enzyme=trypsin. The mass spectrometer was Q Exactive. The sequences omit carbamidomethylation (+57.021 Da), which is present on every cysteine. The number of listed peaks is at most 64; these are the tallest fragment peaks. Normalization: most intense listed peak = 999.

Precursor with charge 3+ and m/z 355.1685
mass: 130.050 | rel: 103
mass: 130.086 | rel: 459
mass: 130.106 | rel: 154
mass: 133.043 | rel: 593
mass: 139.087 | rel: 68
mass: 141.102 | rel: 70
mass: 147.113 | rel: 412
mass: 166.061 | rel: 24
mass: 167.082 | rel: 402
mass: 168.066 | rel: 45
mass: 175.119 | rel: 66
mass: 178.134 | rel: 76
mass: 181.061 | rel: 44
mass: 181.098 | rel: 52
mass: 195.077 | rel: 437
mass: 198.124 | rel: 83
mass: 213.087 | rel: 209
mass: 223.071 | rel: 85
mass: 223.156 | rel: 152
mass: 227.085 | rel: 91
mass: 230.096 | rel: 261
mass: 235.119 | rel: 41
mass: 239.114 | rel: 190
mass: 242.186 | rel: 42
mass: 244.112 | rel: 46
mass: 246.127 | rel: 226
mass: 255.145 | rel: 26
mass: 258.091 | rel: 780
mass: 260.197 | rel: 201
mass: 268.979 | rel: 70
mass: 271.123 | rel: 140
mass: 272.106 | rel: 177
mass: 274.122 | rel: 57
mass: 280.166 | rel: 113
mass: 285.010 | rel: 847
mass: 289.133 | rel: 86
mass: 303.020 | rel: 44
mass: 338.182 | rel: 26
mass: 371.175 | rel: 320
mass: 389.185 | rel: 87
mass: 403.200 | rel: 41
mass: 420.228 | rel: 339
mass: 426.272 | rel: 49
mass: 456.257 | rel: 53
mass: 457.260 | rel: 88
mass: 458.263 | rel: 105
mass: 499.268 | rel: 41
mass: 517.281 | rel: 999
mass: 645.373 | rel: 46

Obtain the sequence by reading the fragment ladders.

Neutral mass 1062.484 Da (precursor m/z 355.1685, 3+).

y ions read from the C-terminal end; the starting point is water plus a proton (19.018):
y1 147.113: +128.095 = K
y2 260.197: +113.084 = L/I
y3 420.228: +160.031 = C(+57.02)
y4 517.281: +97.053 = P
y5 645.373: +128.092 = K
What remains between the final y ion and the whole peptide (MH+)? 418.12 = an unassigned stretch

What the steps support is [gap 418.12]KPCLK; they leave the rest open. L stands for leucine or isoleucine, which have the same mass.

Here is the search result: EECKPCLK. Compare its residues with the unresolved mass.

418.12 = EEC[+57.0215] (calculated 418.116)
Whole peptide: calculated 1062.484 Da, measured 1062.484.

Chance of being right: 99%
Peaks accounted for: [(147.113, "y1"), (260.197, "y2"), (420.228, "y3"), (517.281, "y4"), (645.373, "y5"), (130.086, "y1-NH3"), (242.186, "y2-H2O"), (499.268, "y4-H2O"), (371.175, "int(PCL)"), (133.043, "immonium C(cam)")]